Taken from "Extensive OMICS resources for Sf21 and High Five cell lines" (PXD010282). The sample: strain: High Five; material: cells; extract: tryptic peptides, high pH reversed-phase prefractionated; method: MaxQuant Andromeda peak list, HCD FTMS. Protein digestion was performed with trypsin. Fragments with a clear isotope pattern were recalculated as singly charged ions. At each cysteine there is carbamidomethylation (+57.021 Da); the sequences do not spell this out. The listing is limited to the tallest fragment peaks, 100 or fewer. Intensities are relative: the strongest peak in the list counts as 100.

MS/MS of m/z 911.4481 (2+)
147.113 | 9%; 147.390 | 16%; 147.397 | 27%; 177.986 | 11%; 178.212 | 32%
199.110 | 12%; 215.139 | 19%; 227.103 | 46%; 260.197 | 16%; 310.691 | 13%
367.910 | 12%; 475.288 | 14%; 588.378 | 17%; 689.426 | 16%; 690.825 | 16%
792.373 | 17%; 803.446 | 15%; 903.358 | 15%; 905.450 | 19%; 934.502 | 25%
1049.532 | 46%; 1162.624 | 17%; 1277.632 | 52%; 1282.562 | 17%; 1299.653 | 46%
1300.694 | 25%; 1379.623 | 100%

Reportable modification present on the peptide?
None.

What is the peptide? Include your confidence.
- LTNSEDLDNMTLSQIK 0.99

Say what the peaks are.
{"1277.63": "y11", "1049.53": "y9", "934.50": "y8", "215.14": "b2", "588.38": "y5", "1162.62": "y10", "689.43": "y6", "260.20": "y2", "803.45": "y7-NH3", "475.29": "y4", "147.11": "y1"}

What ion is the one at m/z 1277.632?
You are looking at y11 at m/z 1277.632, which corresponds to the last 11 residues (DLDNMTLSQIK), charge 1+.

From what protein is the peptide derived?
Uncharacterized protein LOC113503342 (LOC113503342, A0A7E5WK02, Trichoplusia ni), residues 369 to 384.

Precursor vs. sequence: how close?
m/z calculated: 911.4486. Resulting error: -0.5 ppm.